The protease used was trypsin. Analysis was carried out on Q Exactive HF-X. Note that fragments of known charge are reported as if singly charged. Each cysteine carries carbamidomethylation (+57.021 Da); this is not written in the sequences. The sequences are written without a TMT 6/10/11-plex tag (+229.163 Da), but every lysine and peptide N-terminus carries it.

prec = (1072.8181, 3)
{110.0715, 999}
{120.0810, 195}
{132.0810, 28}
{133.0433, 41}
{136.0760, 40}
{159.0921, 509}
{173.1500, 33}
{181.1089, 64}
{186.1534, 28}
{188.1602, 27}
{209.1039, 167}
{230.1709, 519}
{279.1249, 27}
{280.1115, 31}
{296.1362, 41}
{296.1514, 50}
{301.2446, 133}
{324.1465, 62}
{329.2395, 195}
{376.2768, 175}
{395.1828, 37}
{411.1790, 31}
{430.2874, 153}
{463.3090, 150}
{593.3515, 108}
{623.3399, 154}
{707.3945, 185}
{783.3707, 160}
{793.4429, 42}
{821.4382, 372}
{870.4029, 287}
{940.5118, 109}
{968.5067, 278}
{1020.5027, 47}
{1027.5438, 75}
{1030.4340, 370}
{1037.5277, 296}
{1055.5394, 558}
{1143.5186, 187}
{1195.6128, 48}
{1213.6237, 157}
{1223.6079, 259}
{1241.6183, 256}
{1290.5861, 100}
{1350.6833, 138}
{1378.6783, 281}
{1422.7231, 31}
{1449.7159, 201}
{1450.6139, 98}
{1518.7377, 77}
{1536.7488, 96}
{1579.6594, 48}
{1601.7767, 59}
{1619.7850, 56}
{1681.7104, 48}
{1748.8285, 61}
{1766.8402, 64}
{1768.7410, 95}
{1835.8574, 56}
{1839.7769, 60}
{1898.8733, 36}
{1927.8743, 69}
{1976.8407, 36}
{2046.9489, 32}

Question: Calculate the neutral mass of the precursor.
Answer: (m/z − 1.00728) × 3 = 3215.432 Da.

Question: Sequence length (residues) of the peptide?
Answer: The peptide has 22 residues.

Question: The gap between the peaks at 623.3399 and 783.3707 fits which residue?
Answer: Gap of 160.0308 observed, consistent with residue mass 160.0306 for cysteine (C) with carbamidomethylation.

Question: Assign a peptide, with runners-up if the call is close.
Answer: VTYNNFSWHASTECFLCSCCSK
Posterior probability: 0.99
Also possible: nothing close

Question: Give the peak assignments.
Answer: y1 376.28; y2 463.31; y3 623.34; y4 783.37; y5 870.40; y6 1030.43; y7 1143.52; y8 1290.59; y9 1450.61; y10 1579.66; b1 329.24; b2 430.29; b3 593.35; b4 707.39; b5 821.44; b6 968.51; b7 1055.54; b8 1241.62; b9 1378.68; b10 1449.72; b11 1536.75; b13 1766.84; b7-H2O 1037.53; b8-H2O 1223.61; b11-H2O 1518.74; b12-H2O 1619.79; b13-H2O 1748.83; a1 301.24; a5 793.44; a6 940.51; a7 1027.54; a8 1213.62; a9 1350.68; internal HA-CO 181.11; internal HA 209.10; internal HAS 296.14; internal WH-CO 296.15; internal WH 324.15; internal WHA 395.18; internal SWH 411.18; imm. H 110.07; imm. F 120.08; imm. C(cam) 133.04; imm. Y 136.08; imm. W 159.09; tag ion 230.17